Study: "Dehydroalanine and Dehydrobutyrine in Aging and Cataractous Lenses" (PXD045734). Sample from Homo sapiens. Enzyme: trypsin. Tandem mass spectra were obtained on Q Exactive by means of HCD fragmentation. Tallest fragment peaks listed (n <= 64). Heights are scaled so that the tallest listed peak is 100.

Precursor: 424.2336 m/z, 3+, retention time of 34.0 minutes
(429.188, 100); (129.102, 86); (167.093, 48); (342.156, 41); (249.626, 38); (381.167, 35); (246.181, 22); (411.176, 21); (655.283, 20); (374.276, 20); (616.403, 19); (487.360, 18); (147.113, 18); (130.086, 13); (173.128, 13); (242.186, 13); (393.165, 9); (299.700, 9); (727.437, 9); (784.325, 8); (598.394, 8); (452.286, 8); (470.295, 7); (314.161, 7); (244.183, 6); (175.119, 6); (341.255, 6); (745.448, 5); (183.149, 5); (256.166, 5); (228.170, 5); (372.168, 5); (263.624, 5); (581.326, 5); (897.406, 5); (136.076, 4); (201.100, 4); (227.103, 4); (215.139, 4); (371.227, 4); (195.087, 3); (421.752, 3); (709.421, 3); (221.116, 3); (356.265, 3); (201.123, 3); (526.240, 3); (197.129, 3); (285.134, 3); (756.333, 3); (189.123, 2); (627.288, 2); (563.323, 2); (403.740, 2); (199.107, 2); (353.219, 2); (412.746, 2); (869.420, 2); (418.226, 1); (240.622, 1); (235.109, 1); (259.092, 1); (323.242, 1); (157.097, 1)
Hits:
1. (cam)-HFSPEELKVK, 0.60
2. H(cam)FSPEELKVK, 0.25
Protein match: Alpha-crystallin B chain (CRYAB, P02511) | Position in protein: 83-92 | Protein's organism: Homo sapiens | Precursor neutral mass: 1269.679 Da
Interpreted peaks, taking the likeliest candidate: 147.113 [y1], 246.181 [y2], 374.276 [y3], 487.360 [y4], 244.183 [y4^2], 616.403 [y5], 745.448 [y6], 421.752 [y7^2], 195.087 [b1], 342.156 [b2], 429.188 [b3], 526.240 [b4], 263.624 [b4^2], 655.283 [b5], 784.325 [b6], 897.406 [b7], 129.102 [y1-H2O], 130.086 [y1-NH3], 228.170 [y2-H2O], 356.265 [y3-H2O], 598.394 [y5-H2O], 299.700 [y5-H2O^2], 727.437 [y6-H2O], 412.746 [y7-H2O^2], 411.176 [b3-H2O], 167.093 [a1], 314.161 [a2], 627.288 [a5], 756.333 [a6], 869.420 [a7], 418.226 [precursor-H2O^3], 199.107 [internal-PE-CO], 227.103 [internal-PE], 235.109 [internal-FS], 242.186 [internal-LK], 259.092 [internal-EE], 341.255 [internal-LKV], 353.219 [internal-ELK-H2O], 371.227 [internal-ELK], 470.295 [internal-ELKV]